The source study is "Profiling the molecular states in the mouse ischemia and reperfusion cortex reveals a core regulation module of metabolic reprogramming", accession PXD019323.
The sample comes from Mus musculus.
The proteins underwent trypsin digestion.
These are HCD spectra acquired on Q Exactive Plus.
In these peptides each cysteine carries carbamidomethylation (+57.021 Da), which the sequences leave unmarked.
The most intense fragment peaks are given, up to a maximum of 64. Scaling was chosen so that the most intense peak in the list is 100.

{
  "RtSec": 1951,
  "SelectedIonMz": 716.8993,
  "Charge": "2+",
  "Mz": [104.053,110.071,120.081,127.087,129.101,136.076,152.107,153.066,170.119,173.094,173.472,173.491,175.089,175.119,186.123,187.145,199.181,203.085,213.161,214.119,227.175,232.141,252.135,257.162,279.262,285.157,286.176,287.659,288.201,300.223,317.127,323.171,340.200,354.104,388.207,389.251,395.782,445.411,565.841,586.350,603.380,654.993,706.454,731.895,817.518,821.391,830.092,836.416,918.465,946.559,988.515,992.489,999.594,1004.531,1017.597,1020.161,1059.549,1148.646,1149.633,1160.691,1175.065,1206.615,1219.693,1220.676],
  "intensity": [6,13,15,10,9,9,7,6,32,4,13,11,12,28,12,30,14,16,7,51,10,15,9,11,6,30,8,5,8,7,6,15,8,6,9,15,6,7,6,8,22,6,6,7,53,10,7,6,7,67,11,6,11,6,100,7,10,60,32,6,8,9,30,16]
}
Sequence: GGVAMAETLK(+86.04)TLR
Estimated confidence: 0.90
Modified residues: hydroxyisobutyrylation on K10; Calculated monoisotopic mass: 1431.7755 Da; Precursor error: +5.9 ppm; Intensity explained: 54%; Bonds covered: 9 of 12; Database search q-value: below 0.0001; Protein: Ran GTPase-activating protein 1 (Rangap1, P46061); Location: 252-264; Residues the ladder does not order: G1-V3, T8-L9
Peak annotations: 1017.597 [y8] | 946.559 [y7] | 1148.646 [y9] | 817.518 [y6] | 214.119 [b3] | 285.157 [b4] | 1219.693 [y10] | 175.119 [y1] | 603.380 [y4] | 203.085 [int. AM] | 389.251 [y3] | 186.123 [a3] | 175.089 [int. AM-CO] | 257.162 [a4] | 999.594 [y8-H2O] | 288.201 [y2] | 586.350 [y4-NH3] | 104.053 [imm(M)]